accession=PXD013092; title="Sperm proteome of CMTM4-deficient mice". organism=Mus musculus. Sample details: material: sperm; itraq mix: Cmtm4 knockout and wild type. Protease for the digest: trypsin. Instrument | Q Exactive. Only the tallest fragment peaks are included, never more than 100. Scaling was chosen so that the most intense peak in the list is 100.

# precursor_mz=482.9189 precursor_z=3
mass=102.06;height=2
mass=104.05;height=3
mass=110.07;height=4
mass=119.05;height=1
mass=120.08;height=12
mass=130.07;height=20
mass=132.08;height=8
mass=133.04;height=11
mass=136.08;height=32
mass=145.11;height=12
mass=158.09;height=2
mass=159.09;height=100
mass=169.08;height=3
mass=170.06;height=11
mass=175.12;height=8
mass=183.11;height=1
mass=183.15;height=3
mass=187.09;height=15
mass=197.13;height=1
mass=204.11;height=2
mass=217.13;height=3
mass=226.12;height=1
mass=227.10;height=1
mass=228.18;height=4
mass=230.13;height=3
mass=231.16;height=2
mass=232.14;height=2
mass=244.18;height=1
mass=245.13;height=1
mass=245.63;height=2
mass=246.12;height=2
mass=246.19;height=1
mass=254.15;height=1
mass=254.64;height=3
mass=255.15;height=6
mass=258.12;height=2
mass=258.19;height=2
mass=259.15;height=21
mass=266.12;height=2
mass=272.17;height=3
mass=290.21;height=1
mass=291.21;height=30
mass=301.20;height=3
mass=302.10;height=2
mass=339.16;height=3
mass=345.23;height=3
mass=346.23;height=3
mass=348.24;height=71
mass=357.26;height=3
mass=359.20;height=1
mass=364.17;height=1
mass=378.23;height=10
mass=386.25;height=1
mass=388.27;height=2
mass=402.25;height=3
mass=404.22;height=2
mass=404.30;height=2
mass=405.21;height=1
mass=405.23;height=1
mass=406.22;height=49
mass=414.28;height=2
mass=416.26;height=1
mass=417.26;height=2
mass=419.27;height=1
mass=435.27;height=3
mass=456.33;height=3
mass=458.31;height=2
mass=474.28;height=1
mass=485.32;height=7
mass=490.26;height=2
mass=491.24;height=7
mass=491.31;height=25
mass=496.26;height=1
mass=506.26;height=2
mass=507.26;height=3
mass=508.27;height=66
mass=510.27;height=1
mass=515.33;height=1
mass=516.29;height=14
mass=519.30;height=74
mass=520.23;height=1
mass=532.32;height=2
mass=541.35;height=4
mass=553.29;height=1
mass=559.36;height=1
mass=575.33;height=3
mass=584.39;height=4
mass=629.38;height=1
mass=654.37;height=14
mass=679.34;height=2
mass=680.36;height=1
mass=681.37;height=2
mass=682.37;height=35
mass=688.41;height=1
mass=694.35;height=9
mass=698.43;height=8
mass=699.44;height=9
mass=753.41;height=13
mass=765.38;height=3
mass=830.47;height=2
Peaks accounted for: {"120.08": "F immonium", "133.04": "C(cam) immonium", "136.08": "Y immonium", "145.11": "cleaved tag", "159.09": "W immonium", "230.13": "int(AW-28)", "231.16": "a1", "246.12": "y3-17^2", "254.64": "y3^2", "258.12": "int(AW)", "259.15": "b1", "291.21": "y1", "339.16": "y4-17^2", "348.24": "y2", "378.23": "a2", "406.22": "b2", "490.26": "y3-18", "491.24": "y3-17", "491.31": "a3", "508.27": "y3", "519.30": "b3", "654.37": "a4", "682.37": "b4", "694.35": "y4", "753.41": "b5", "765.38": "y5"}
Peptide matches:
  [iTRAQ4plex]-NFLYAWC[Carbamidomethyl]GK[iTRAQ4plex]	99%
Formula: C63[13C]6H99N15[15N]2O15S | Explained intensity: 72% | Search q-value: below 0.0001 | Observed mass: 1445.735 Da